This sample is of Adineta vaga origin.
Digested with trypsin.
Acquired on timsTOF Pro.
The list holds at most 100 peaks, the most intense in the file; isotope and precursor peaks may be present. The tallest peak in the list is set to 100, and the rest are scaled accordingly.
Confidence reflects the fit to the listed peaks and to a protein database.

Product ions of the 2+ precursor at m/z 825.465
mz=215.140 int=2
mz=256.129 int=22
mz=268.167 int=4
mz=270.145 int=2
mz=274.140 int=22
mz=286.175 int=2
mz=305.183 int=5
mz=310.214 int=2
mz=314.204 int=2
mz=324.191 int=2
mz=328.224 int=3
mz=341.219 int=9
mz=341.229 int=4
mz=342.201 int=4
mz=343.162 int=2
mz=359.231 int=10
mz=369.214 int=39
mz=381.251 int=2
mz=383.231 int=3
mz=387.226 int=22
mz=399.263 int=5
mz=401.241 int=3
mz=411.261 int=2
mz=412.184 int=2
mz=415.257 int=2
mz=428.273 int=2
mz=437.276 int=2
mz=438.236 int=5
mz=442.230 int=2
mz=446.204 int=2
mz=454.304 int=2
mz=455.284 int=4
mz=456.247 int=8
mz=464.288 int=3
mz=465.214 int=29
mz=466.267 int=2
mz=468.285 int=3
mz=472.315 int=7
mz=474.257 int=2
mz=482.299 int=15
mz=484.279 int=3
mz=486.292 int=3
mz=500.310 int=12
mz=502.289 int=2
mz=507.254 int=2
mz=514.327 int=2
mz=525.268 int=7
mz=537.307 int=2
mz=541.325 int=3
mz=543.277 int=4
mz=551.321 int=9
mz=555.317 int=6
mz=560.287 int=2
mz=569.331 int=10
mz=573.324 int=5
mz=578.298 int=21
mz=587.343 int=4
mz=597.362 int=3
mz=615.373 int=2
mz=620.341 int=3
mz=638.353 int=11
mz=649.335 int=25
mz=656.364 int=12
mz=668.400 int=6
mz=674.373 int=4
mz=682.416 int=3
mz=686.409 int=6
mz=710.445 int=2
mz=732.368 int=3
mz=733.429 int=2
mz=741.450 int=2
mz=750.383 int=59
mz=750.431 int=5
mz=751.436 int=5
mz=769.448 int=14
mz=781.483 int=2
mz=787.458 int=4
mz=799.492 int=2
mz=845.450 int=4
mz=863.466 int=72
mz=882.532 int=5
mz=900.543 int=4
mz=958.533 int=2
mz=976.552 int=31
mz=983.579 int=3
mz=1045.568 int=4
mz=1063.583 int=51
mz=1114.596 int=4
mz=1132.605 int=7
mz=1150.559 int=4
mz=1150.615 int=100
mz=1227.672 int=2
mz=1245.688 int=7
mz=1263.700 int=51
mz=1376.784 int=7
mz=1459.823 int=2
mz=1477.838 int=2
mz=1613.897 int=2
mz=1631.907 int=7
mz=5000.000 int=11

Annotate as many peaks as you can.
305.183 y3, 465.214 y4, 578.298 y5, 649.335 y6, 750.383 y7, 863.466 y8, 976.552 y9, 1063.583 y10, 1150.615 y11, 1263.700 y12, 1376.784 y13, 1477.838 y14, 274.140 b3, 387.226 b4, 500.310 b5, 587.343 b6, 674.373 b7, 787.458 b8, 900.543 b9, 560.287 y5-H2O, 732.368 y7-H2O, 845.450 y8-H2O, 958.533 y9-H2O, 1045.568 y10-H2O, 1132.605 y11-H2O, 1245.688 y12-H2O, 1459.823 y14-H2O, 256.129 b3-H2O, 369.214 b4-H2O, 482.299 b5-H2O, 569.331 b6-H2O, 656.364 b7-H2O, 769.448 b8-H2O, 882.532 b9-H2O, 983.579 b10-H2O, 359.231 a4, 472.315 a5, 215.140 int TI, 268.167 int ATI-H2O, 286.175 int ATI, 310.214 int TIL-H2O, 328.224 int TIL, 399.263 int ATIL, 401.241 int ILSS, 415.257 int TILS

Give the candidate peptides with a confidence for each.
TATILSSLLTAIC[+57.0215]SAK (prob. 99%)

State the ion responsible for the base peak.
The peak at m/z 1150.615 comes from y11, that is, the last 11 residues (SSLLTAICSAK), charge 1+.

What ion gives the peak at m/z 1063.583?
m/z 1063.583 is labelled y10, which refers to the last 10 residues (SLLTAICSAK), charge 1+.